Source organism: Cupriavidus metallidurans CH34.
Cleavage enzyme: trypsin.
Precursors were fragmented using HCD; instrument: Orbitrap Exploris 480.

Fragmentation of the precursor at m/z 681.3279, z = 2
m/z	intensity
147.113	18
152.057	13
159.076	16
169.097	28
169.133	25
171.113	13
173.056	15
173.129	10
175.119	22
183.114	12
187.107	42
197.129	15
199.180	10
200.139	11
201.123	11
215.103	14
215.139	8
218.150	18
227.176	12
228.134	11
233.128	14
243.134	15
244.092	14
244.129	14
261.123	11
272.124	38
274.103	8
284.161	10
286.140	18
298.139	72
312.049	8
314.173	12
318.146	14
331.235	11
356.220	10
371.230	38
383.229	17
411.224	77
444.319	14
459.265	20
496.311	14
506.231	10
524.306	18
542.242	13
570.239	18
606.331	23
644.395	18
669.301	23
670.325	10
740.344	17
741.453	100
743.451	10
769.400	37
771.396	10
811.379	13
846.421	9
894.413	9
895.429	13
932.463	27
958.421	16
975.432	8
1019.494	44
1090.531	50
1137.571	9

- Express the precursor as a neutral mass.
  Neutral mass: 1360.641 Da; formula: (m/z − 1.00728) × 2.

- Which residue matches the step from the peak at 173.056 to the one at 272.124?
  Taking the difference yields 99.068, in agreement with valine (V), residue mass 99.068.

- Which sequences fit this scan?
  DGVASYYFGLNR 99%

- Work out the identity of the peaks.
  173.056 b2, 175.119 y1, 228.134 GVA internal, 244.129 a3, 272.124 b3, 459.265 y4, 606.331 y5, 769.400 y6, 932.463 y7, 1019.494 y8, 1090.531 y9
Likely interfering peptide: DVAM(+15.99)HVAAM(+15.99)KPVSLSADQVPAELIAK (4+), giving 147.113 y1, 215.103 b2, 218.150 y2, 286.140 b3, 331.235 y3, 444.319 y4, 644.395 y6, 669.301 b6, 740.344 b7, 741.453 y7, 811.379 b8